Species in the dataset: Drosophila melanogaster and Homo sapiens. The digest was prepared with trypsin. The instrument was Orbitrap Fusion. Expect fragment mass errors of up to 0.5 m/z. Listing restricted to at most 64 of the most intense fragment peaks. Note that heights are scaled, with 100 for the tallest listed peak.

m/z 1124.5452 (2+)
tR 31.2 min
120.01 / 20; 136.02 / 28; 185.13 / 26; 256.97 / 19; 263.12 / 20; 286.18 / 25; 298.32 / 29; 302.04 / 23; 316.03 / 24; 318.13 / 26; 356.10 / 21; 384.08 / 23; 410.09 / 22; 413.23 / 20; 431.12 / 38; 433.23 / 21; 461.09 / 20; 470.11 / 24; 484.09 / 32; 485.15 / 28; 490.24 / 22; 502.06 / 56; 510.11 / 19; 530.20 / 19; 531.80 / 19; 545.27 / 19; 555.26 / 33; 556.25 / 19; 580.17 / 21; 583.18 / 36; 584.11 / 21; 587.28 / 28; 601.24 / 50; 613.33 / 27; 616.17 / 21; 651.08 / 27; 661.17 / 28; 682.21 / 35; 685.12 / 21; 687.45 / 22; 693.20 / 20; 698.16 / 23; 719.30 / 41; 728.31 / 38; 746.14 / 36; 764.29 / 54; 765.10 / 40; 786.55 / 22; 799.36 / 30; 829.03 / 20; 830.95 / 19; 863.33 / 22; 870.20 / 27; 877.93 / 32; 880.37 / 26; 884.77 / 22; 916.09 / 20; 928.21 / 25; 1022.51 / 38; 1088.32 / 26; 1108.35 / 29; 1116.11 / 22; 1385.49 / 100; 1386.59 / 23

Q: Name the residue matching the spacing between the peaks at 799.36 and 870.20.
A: Peak-to-peak difference 70.84; matches alanine (A), residue mass 71.04.

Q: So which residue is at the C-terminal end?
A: Lysine [K].

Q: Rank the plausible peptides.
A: ALTTDVYVPAEFAAC(+57.02)EYSLK
Chance of being right: 99%

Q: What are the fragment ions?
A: y4 (510.11) | y6 (799.36) | y7 (870.20) | y9 (1088.32) | y12 (1385.49) | y12^2 (693.20) | b2 (185.13) | b3 (286.18) | b5 (502.06) | b6 (601.24) | b7 (764.29) | b8 (863.33) | b5-H2O (484.09) | b6-H2O (583.18) | b7-H2O (746.14) | Imm-F (120.01) | Imm-Y (136.02) | y12 iso1 (1386.59)